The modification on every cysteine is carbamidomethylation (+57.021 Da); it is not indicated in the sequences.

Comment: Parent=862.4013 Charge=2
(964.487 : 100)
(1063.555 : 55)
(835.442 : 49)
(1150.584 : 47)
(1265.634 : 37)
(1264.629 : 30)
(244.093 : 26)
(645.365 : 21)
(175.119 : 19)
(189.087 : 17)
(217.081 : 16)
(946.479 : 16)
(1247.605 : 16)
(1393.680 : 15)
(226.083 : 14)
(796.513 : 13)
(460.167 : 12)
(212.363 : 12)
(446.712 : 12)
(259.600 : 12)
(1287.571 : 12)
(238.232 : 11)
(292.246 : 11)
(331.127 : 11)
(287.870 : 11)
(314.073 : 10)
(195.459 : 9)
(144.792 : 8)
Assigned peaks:
175.119 y1
645.365 y6
835.442 y7
964.487 y8
1063.555 y9
1150.584 y10
1264.629 y11
1393.680 y12
217.081 b2
331.127 b3
460.167 b4
946.479 y8-H2O
1247.605 y11-NH3
189.087 a2
226.083 internal EN-H2O
244.093 internal EN
1265.634 y11 13C
Interpretation: SENENSVEW(+3.99)SNGIVR, fairly confident
Modified residues: oxidation to kynurenine on W9
Formula: C70H110N22O29
Precursor mass error: +4.1 ppm
Cleavages seen: 9 of 14
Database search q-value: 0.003
Organism: Flavobacterium johnsoniae
Precursor neutral mass: 1722.788 Da

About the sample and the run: The sample material stems from Flavobacterium johnsoniae UW101. The sample was digested using trypsin. Spectra from Orbitrap Fusion Lumos.